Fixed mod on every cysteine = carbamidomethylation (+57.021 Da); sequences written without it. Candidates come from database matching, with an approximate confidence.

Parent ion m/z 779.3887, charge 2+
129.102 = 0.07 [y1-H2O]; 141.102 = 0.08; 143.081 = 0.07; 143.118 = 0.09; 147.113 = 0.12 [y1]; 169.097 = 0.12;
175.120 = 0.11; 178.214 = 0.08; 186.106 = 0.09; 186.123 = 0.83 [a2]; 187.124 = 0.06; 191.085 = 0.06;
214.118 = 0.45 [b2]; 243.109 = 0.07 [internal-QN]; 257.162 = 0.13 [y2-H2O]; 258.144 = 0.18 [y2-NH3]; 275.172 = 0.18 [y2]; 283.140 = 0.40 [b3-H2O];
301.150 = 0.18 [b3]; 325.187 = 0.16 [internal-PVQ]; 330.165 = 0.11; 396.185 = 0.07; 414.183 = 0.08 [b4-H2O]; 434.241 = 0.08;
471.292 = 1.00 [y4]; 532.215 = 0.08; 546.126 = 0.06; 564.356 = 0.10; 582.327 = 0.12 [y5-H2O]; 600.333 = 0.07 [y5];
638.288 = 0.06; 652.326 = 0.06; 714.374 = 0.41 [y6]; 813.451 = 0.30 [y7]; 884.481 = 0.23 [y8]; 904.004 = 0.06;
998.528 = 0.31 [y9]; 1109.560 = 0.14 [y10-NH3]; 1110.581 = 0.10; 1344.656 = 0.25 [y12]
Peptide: NVSMQNAVNEPVQK (prob. 99%)
PTMs: none | Matched intensity: 79% | Measured neutral mass: 1556.763 Da

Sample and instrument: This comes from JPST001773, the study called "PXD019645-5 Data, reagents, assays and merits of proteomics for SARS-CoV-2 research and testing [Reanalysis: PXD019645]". The peptides come from proteins digested with trypsin. Measurements were performed with Orbitrap Fusion Lumos as the instrument.